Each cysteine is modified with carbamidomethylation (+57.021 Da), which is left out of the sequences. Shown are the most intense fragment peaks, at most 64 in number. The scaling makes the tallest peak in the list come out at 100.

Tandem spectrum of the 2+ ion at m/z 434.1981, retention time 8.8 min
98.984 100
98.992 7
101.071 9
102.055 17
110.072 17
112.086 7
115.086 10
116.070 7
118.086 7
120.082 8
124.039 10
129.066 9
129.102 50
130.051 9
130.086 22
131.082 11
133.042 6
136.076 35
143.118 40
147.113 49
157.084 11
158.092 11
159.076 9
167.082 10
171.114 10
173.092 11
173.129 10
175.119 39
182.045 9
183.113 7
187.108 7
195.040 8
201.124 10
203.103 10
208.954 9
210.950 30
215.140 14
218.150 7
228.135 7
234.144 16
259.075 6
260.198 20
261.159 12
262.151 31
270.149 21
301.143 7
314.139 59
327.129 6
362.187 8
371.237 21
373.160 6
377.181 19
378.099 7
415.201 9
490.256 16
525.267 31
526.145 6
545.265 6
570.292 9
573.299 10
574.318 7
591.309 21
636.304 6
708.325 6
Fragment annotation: 102.055 -> a1 | 112.086 -> Imm-R-NH3 | 158.092 -> y1-NH3 | 175.119 -> y1 | 259.075 -> b2-H2O | 262.151 -> y2 | 377.181 -> y3 | 490.256 -> y4 | 573.299 -> y5-H2O | 591.309 -> y5
Top hit: EM[+15.9949]TLDSR (99%)
Chemical formula: C33H58N10O15S; Theoretical neutral mass: 866.3804 Da; Backbone bonds with an ion: 5 of 6; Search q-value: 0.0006; Source protein: UDP-N-acetylmuramoyl-L-alanyl-D-glutamate--2,6-diaminopimelate ligase (murE, Q8X9Z2); Position in protein: 24-30; Protein's organism: Escherichia coli; Order not fixed by the main ion series: E1-M2

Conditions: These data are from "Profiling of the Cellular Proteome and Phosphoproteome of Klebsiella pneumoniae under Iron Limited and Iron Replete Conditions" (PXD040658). The origin of the sample is Escherichia coli. Cells lysed in SDS with sonication, reduced, alkylated, acetone precipitated, trypsin/LysC digested; TiO2 phosphopeptide enrichment, STAGE tip cleanup; Evosep One, 15 cm PepSep column, 44-min gradient, Orbitrap Exploris 240 HCD, label-free quantification. Sample conditions: strain: ATCC 700721; material: cells; treatment: iron replete (10 µM FeSO4); medium: M9 minimal medium; extract: phosphopeptide enrichment (TiO2). Enzyme used for proteolysis: trypsin. The instrument in this experiment was Orbitrap Exploris 240; ions were fragmented by HCD.